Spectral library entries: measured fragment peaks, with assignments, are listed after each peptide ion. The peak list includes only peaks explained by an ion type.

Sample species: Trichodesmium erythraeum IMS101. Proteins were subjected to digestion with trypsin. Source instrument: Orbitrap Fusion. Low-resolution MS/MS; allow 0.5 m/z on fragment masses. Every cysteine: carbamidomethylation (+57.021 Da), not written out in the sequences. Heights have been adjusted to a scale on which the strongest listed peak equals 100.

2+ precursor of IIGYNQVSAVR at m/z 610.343
136.08 13 imm(Y)
157.06 23 y1-H2O
175.10 11 y1
199.13 51 a2
227.15 14 b2
284.17 8 b3
345.19 6 y3
429.19 5 b4-H2O
432.24 23 y4
433.22 9 y4 13C
514.31 7 y5-NH3
531.34 13 y5
641.32 12 y6-H2O
659.35 10 y6
756.28 6 y7-NH3
770.39 11 b7-H2O
773.37 26 y7
774.38 16 y7 13C
936.47 9 y8
937.42 7 y8 13C
993.45 100 y9
1106.49 7 y10
Chance of being right: 99%

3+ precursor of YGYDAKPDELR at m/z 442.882
136.09 100 imm(Y)
158.05 12 y1-NH3
175.09 34 y1
221.05 13 b2
288.18 31 y2
315.31 10 y5++ or y8+++
379.19 16 y6++
417.25 11 y3
472.23 17 y8++
532.27 13 y4
554.10 14 y9++
629.33 76 y5
630.39 23 y5 13C
757.31 12 y6
828.43 28 y7
943.50 26 y8
944.44 12 y8 13C
Chance of being right: 99%